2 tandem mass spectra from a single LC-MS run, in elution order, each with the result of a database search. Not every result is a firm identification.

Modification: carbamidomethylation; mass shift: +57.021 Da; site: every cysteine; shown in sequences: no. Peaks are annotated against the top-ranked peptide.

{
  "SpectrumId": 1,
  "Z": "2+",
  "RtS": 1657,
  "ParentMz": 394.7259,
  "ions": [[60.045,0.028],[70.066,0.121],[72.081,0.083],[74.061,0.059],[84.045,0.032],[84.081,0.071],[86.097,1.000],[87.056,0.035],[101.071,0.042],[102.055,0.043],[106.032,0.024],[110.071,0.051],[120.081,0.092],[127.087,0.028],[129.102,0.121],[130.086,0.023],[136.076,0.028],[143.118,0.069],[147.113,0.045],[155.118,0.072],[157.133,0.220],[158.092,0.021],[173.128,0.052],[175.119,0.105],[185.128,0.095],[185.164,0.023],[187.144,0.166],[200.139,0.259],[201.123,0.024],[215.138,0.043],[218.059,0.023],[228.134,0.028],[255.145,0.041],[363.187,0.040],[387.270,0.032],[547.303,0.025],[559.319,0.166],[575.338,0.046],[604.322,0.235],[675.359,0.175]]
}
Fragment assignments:
ion	m/z
imm(L/I)	86.097
y5	604.322
a2	157.133
y6	675.359
y1	175.119
b2	185.128
imm(V)	72.081
y3	387.270
y4	547.303
int(GC)	218.059
y1-NH3	158.092
Possible sequences:
* LAGCLVR [98%]
Bonds covered: 5 of 6; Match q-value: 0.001; Residues whose order the peaks leave open: L5-V6

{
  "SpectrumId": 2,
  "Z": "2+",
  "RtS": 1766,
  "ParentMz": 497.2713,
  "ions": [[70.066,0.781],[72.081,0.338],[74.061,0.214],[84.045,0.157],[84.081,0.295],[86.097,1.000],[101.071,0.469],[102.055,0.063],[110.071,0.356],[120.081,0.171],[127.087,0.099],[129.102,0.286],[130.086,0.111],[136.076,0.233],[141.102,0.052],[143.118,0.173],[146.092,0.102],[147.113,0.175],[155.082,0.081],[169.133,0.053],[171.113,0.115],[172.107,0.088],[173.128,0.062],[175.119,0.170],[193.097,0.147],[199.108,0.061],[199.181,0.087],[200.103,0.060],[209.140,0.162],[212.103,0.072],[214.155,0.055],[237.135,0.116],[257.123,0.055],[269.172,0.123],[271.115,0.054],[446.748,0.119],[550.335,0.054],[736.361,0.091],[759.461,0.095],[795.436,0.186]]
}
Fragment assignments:
ion	m/z
imm(L/I)	86.097
imm(P)	70.066
imm(V)	72.081
imm(Y)	136.076
a1	74.061
y7	795.436
y1	175.119
y8(2+)	446.748
a2	171.113
int(PG-CO)	127.087
int(PG)	155.082
b2	199.108
y4	550.335
Possible sequences:
* TPGSTVLYR [65%]

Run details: Runs compare knockout and wild-type samples across two acquisition batches. The later batch pairs liver and lung samples from individual knockout and wild-type animals; the earlier batch splits samples into H and L groups. The sample: material: lung. Protease: trypsin. These are HCD spectra.